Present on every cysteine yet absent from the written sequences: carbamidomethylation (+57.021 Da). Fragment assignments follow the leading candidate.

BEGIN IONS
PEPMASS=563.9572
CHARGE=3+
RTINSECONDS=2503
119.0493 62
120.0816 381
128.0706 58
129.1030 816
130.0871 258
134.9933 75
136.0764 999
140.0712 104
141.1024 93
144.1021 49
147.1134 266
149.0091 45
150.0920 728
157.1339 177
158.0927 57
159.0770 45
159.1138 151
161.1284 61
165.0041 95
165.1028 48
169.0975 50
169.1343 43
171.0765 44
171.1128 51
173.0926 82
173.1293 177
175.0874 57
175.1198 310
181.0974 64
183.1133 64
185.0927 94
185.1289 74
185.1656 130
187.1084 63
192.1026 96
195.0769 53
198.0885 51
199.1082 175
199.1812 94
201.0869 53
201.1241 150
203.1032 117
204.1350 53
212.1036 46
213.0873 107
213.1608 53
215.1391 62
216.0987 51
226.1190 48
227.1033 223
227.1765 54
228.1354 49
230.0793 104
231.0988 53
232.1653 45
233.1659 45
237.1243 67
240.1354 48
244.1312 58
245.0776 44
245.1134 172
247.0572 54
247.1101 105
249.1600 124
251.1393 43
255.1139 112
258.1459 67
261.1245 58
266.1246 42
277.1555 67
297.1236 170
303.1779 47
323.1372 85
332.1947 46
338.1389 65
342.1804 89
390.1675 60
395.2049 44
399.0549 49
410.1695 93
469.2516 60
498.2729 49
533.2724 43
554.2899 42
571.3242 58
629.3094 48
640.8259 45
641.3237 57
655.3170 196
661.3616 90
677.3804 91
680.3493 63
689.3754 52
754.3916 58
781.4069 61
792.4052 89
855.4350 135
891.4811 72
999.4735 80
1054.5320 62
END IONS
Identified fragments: y1 +K 147.11 | y3 +NA 332.19 | y4 +H 469.25 | y6 +GE 655.32 | y7 +V 754.39 | y8 +T 855.44 | b2 +ET 231.10 | y1-H2O 129.10 | y1-NH3 130.09 | y2-NH3 201.12 | b2-H2O 213.09 | a2 203.10 | int. TVG-H2O 240.14 | int. TVG 258.15 | immonium Y 136.08
Possible identities:
1) ETQSIYLTVGEHNAK (near certain, 99%)
Mods: none
Calculated monoisotopic mass: 1688.8370 Da
Precursor error: +7.6 ppm
Cleavages seen: 7 of 14
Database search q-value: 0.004
Order not fixed by the main ion series: E1-T2, Q3-L7, G10-E11, N13-A14

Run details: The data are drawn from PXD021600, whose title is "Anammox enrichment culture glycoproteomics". The study's record names Candidatus Kuenenia stuttgartensis and Candidatus Brocadia sapporoensis. The sample: material: enrichment culture biomass. Digestion enzyme: trypsin. The instrument was Q Exactive, and the fragmentation method was HCD.